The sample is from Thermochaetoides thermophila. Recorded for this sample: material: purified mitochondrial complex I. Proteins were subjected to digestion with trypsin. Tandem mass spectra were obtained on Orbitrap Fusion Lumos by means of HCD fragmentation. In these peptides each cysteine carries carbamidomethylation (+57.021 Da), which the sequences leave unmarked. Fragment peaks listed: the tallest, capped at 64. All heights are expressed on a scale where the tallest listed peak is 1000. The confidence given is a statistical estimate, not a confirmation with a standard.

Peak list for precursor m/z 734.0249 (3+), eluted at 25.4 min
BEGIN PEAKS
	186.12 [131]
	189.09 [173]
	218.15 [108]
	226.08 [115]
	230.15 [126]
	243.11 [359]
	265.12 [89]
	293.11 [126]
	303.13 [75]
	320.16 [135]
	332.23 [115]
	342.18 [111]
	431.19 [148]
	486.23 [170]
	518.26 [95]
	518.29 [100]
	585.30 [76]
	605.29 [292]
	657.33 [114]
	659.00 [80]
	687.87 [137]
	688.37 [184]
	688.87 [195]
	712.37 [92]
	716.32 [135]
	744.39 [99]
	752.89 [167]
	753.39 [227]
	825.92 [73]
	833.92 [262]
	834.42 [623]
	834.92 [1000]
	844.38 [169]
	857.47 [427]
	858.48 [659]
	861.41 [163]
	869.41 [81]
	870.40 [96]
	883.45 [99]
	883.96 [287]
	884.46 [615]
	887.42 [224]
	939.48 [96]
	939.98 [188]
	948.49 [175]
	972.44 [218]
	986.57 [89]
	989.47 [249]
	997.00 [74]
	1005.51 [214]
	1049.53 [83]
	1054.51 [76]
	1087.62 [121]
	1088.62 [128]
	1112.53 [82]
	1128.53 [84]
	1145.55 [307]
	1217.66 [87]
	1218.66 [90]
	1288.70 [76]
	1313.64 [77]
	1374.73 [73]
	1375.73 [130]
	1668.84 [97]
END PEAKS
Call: VNGTNVTSNPAGVQQQSGQDAK (prob. 90%)
PTMs: none; Formula: C88H146N30O36; Theoretical neutral mass: 2199.0516 Da; Matched intensity: 25%; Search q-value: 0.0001; Organism: Chaetomium thermophilum
Matched peaks: 186.12 (a2); 218.15 (y2); 303.13 (TSN internal); 486.23 (b5); 518.26 (y5); 585.30 (b6); 605.29 (y6); 657.33 (y13(2+)); 716.32 (y7-17); 844.38 (y8-17); 861.41 (y8); 869.41 (b9-18); 870.40 (b9-17); 887.42 (b9); 972.44 (y9-17); 989.47 (y9); 1112.53 (b12); 1128.53 (y11-17); 1145.55 (y11); 1313.64 (y13)